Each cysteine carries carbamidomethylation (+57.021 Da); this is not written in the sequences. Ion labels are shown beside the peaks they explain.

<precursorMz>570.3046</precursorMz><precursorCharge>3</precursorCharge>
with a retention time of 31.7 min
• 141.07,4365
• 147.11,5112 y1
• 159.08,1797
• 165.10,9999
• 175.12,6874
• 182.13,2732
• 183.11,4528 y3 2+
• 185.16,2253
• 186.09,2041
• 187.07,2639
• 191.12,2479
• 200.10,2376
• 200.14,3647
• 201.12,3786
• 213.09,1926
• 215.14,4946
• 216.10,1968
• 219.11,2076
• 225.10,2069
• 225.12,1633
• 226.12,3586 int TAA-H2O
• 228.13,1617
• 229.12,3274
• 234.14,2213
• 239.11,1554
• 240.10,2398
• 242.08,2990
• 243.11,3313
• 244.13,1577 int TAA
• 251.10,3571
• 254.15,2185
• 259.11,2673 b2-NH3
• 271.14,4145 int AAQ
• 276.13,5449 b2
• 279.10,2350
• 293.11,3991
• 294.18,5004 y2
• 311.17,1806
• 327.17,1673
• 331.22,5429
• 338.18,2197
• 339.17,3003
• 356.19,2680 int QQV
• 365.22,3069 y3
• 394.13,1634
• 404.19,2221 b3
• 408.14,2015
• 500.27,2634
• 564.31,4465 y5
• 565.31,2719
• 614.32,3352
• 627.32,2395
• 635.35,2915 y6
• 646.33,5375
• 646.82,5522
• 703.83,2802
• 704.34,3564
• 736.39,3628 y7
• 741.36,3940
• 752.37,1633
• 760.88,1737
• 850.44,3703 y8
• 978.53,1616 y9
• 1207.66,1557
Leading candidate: FQQVLDKNTAAQAFK
Chance of being right: 99%
Alternative assignments: none
Modified residues: none
Precursor mass error: -1.4 ppm
Share of listed intensity explained: 28%
Backbone bonds with an ion: 10 of 14
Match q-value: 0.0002
From protein: 60S ribosomal protein L8 (MMYC01_206760, A0A175VVQ7)
Protein's organism: Madurella mycetomatis
Precursor neutral mass: 1707.892 Da
Specificity: one end was not made by the enzyme
Order not shown by the fragments: F1-Q2, V4-D6, A11-Q12

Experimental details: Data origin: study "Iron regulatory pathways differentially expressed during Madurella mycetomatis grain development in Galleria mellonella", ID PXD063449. Sample: Madurella mycetomatis. Sample details: strain: MM55; material: mycelia; treatment: iron limitation; time: 7 days; medium: iron-deplete yeast nitrogen base with glucose and glutamine, pH 6.5; extract: SDS lysate, FASP tryptic digest. Proteins were proteolysed with trypsin. The spectra come from Q Exactive, and fragmentation was by HCD.